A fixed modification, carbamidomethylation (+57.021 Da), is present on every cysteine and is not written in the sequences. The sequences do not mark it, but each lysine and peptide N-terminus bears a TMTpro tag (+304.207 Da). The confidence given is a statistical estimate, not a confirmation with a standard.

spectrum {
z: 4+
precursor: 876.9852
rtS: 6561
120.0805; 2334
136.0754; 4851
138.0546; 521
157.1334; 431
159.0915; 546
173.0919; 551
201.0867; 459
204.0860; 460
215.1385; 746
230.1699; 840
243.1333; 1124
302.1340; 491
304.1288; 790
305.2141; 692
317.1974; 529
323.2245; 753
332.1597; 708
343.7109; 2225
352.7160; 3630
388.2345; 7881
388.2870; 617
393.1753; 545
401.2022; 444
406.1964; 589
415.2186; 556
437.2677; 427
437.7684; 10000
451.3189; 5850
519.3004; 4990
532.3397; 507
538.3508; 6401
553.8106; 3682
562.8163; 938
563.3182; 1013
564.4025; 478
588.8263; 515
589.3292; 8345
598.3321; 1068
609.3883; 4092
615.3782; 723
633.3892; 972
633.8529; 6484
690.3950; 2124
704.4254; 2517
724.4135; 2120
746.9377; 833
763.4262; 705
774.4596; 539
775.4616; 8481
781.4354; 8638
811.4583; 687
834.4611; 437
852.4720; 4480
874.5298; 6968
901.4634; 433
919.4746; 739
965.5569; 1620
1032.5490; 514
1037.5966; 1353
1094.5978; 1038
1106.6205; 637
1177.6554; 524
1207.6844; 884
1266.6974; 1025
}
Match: VGATAAVYSAAILEYLTAEVLELAGN[Deamidated]ASK
ID confidence: 0.99
Modified residues: deamidation on N26
Calculated monoisotopic mass: 3503.9260 Da
Explained intensity: 52%
Cleavages seen: 16 of 28
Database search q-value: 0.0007
Neutral mass: 3503.912 Da
Interpreted peaks: 136.08 is imm(Y), 173.09 is AT internal, 201.09 is AE internal, 215.14 is LT internal, 243.13 is LE internal, 302.13 is TAE internal, 305.21 is tag ion, 393.18 is YSAA internal, 401.20 is TAEV internal, 406.20 is LEY internal, 415.22 is LTAE internal, 451.32 is y1, 532.34 is b3, 538.35 is y2, 609.39 is y3, 615.38 is b4-H2O, 633.39 is b4, 704.43 is b5, 724.41 is y4, 763.43 is y5-H2O, 775.46 is b6, 781.44 is y5, 834.46 is y6-H2O, 852.47 is y6, 874.53 is b7, 965.56 is y7, 1037.60 is b8, 1094.60 is y8, 1106.62 is b9-H2O, 1177.66 is b10-H2O, 1207.68 is y9, 1266.70 is b11

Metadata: Sample from Homo sapiens. The digest was prepared with trypsin. Acquisition details: instrument Orbitrap Exploris 480, fragmentation HCD.